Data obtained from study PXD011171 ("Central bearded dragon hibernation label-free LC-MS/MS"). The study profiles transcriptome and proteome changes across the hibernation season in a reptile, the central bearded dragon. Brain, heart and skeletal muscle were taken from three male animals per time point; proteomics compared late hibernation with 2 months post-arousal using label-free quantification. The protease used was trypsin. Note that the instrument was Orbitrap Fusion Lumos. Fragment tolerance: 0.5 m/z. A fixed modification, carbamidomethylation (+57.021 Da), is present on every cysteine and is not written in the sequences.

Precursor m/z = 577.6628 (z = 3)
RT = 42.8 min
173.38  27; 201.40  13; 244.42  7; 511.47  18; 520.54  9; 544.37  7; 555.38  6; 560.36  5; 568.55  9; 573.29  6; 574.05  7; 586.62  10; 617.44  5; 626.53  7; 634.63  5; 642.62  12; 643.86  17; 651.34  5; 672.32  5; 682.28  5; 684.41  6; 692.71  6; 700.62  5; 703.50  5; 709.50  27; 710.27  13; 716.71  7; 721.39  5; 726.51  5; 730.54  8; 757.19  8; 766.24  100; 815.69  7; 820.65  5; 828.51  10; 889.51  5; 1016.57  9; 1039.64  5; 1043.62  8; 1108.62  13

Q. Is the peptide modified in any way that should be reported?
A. Nope.

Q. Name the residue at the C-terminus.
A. Lysine, K.

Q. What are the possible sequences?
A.
* TVIMDKSKGEPVISVK, 0.99

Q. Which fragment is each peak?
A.
642.62 → y6
828.51 → y8
1043.62 → y10
586.62 → y11 2+
709.50 → y13 2+
766.24 → y14 2+
815.69 → y15 2+
544.37 → y15 3+
201.40 → b2
560.36 → b5
173.38 → a2

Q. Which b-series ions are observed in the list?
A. b2 and b5.

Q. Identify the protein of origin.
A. Scaffold attachment factor B1-like isoform X1 (LOC110079251, A0A6J0TMR0), residues 619 to 634.

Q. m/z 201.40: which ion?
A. What appears at m/z 201.40 is b2, namely the first 2 residues (TV), charge 1+.

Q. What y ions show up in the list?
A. y6, y8, y10, y11, y13, y14 and y15.